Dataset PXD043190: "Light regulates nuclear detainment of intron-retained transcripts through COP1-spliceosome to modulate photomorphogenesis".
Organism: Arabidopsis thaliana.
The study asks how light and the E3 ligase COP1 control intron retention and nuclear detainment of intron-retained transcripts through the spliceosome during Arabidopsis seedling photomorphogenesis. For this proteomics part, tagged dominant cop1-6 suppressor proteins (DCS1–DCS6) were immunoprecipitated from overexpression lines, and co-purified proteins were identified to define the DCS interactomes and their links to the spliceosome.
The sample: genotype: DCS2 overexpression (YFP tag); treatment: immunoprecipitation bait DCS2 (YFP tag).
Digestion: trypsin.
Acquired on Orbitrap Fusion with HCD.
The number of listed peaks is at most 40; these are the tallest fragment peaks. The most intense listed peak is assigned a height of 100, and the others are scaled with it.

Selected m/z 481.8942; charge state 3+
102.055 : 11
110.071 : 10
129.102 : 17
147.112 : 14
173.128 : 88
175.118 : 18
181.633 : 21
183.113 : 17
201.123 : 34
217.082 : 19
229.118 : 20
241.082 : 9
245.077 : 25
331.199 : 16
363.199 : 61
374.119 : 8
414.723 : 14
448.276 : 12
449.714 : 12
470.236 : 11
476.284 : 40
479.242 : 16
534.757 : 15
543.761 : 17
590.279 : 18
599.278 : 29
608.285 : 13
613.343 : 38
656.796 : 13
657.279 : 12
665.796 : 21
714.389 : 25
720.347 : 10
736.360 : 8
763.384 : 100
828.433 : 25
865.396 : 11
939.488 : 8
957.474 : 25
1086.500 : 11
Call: LDEEENTHISTR
Probability: 99%
Modifications: none
Share of listed intensity explained: 58%
Bonds covered: 10 of 11
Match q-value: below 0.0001
Residues the ladder does not order: S10-T11
Assignments:
102.055 : 11 [immonium E]
110.071 : 10 [immonium H]
129.102 : 17 [?]
147.112 : 14 [?]
173.128 : 88 [?]
175.118 : 18 [y1+]
181.633 : 21 [?]
183.113 : 17 [?]
201.123 : 34 [a2+]
217.082 : 19 [int(DE-CO)]
229.118 : 20 [b2+]
241.082 : 9 [?]
245.077 : 25 [int(DE)]
331.199 : 16 [?]
363.199 : 61 [y3+]
374.119 : 8 [int(DEE)]
414.723 : 14 [y7++]
448.276 : 12 [?]
449.714 : 12 [?]
470.236 : 11 [y8-H2O++]
476.284 : 40 [y4+]
479.242 : 16 [y8++]
534.757 : 15 [y9-H2O++]
543.761 : 17 [y9++]
590.279 : 18 [?]
599.278 : 29 [y10-H2O++]
608.285 : 13 [y10++]
613.343 : 38 [y5+]
656.796 : 13 [y11-H2O++]
657.279 : 12 [y11-NH3++]
665.796 : 21 [y11++]
714.389 : 25 [y6+]
720.347 : 10 [?]
736.360 : 8 [?]
763.384 : 100 [?]
828.433 : 25 [y7+]
865.396 : 11 [?]
939.488 : 8 [?]
957.474 : 25 [y8+]
1086.500 : 11 [?]